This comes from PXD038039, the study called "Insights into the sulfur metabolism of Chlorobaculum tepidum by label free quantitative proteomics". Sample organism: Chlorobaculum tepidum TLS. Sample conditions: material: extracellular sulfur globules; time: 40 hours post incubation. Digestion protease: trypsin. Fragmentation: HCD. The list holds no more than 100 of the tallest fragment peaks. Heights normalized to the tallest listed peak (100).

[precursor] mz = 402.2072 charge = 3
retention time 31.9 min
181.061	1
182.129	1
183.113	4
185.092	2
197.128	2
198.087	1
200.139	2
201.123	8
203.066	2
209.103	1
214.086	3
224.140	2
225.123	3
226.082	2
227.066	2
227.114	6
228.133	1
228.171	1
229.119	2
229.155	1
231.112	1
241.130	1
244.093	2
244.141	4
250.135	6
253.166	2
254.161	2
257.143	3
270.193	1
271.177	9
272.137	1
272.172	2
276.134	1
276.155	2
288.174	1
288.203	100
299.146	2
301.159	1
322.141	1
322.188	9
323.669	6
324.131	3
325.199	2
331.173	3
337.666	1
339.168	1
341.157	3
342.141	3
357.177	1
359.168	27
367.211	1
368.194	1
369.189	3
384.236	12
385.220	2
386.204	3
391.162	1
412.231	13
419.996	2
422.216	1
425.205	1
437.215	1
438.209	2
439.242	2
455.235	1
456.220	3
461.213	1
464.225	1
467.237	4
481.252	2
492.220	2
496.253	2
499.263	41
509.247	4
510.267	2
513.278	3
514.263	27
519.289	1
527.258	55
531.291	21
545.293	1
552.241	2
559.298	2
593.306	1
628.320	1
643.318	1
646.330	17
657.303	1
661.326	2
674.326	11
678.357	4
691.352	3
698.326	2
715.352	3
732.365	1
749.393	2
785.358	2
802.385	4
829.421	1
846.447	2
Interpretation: DSRPAFQDLR
Probability correct: 0.99
Other contenders: n/a
Chemical formula: C51H81N17O17
Theoretical neutral mass: 1203.5996 Da
Backbone bonds with an ion: 8 of 9
Organism: Chlorobaculum tepidum
Neutral mass: 1203.600 Da
Residues whose order the peaks leave open: L9-R10
Ion assignments: 201.123 int(DL-CO), 203.066 b2, 229.119 int(DL), 244.093 int(QD), 244.141 int(SR), 254.161 int(RP), 257.143 y4-H2O 2+, 270.193 y2-H2O, 271.177 y2-NH3, 276.134 int(FQ), 288.203 y2, 325.199 int(RPA), 331.173 a3, 337.666 b6 2+, 341.157 b3-H2O, 342.141 b3-NH3, 357.177 int(QDL), 359.168 b3, 385.220 y3-H2O, 386.204 y3-NH3, 391.162 int(FQD), 412.231 int(SRPA), 438.209 b4-H2O, 456.220 b4, 499.263 a5, 509.247 b5-H2O, 513.278 y4-H2O, 514.263 y4-NH3, 527.258 b5, 531.291 y4, 545.293 y9 2+, 646.330 a6, 657.303 b6-NH3, 661.326 y5-NH3, 674.326 b6, 678.357 y5, 732.365 y6-NH3, 749.393 y6, 785.358 b7-NH3, 802.385 b7, 829.421 y7-NH3, 846.447 y7